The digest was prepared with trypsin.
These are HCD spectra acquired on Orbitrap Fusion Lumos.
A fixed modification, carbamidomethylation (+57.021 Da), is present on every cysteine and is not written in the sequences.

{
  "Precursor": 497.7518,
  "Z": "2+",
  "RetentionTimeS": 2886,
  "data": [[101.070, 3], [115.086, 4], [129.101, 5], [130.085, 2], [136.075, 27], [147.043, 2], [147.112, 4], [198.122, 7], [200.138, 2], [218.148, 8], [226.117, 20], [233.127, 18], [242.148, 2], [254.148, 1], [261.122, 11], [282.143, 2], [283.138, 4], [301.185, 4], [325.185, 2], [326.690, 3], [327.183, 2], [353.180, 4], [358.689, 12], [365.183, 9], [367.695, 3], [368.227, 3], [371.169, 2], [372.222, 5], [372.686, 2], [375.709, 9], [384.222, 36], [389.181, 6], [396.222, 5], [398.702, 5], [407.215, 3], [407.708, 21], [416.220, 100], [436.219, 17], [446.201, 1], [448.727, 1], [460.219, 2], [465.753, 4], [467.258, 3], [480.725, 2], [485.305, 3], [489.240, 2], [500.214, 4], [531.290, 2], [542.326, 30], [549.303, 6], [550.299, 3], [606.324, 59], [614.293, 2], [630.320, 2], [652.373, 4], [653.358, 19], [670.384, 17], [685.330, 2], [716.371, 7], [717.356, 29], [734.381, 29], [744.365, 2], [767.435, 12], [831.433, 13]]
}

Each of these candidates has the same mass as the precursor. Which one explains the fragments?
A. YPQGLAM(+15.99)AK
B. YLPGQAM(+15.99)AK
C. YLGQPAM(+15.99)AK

A, namely YPQGLAM(+15.99)AK. Ion matches (b and y): 14 for A, 7 for B and 7 for C.

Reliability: near certain, 99%
Fragment assignments:
ion	m/z
imm Q	101.07
y1-H2O	129.10
y1-NH3	130.09
imm Y	136.08
y1	147.11
internal-PQ-CO	198.12
y2-H2O	200.14
y2	218.15
internal-PQ	226.12
a2	233.13
internal-GLA	242.15
b2	261.12
internal-PQG	283.14
y3-CH4SO	301.19
y3	365.18
y7(2+)	367.70
b3-H2O	371.17
y4-CH4SO	372.22
y8-CH4SO(2+)	384.22
b3	389.18
internal-PQGL	396.22
y8-NH3(2+)	407.71
y8(2+)	416.22
y4	436.22
b4	446.20
precursor-CH4SO(2+)	465.75
internal-PQGLA	467.26
y5-CH4SO	485.31
precursor-NH3(2+)	489.24
y6-CH4SO	542.33
y5	549.30
y6	606.32
internal-PQGLAM(+15.99)	614.29
b6	630.32
y7-CH4SO	670.38
y7-NH3	717.36
y7	734.38
y8-CH4SO	767.44
y8	831.43